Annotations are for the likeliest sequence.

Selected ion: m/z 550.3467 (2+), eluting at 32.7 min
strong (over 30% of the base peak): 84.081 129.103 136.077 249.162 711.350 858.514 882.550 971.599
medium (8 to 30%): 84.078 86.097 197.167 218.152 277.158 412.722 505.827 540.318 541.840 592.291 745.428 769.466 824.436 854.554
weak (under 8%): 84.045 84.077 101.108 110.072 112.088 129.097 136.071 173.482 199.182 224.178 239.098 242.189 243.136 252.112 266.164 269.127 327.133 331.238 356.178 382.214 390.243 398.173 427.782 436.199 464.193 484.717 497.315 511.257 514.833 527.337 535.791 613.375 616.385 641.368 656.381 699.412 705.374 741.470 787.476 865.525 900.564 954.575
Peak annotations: y2 at 218.152; y3 at 331.238; y5 at 616.385; y6 at 745.428; y7 at 858.514; y8 at 971.599; b2 at 242.189; b6 at 769.466; b7 at 882.550; b8++ at 505.827; y8-NH3 at 954.575; b2-H2O at 224.178; b7-NH3 at 865.525; b8-NH3++ at 497.315; a1 at 101.108; a6 at 741.470; a7 at 854.554; parent-NH3++ at 541.840; internal REIK at 527.337; imm. E-H2O at 84.045; imm. K-NH3 at 84.081; imm. L/I at 86.097; imm. R-NH3 at 112.088
Peptide matches:
1. KLLEREIKA [99%]
Formula: C49H90N14O14; Calculated monoisotopic mass: 1098.6761 Da; Mass error: +2.5 ppm; Share of listed intensity explained: 46%; Bond coverage: 7 of 8; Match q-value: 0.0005; Protein: RanBP-type and C3HC4-type zinc finger-containing protein 1 (RBCK1, Q9BYM8); Position in protein: 335-343; Protein's organism: Homo sapiens

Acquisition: Origin (species): Homo sapiens. Sample details: run type: fraction series; strain: SK-N-MC expressing HLA-A*02:01; material: cells; health: Ewing sarcoma; treatment: interferon gamma; dose: 100 IU/mL; time: 24 h; extract: HLA class I peptides (bb7.2 immunoprecipitation); fraction: 4. Protease treatment was omitted before the peptides were measured. Mass spectrometer Orbitrap Fusion, fragmentation HCD.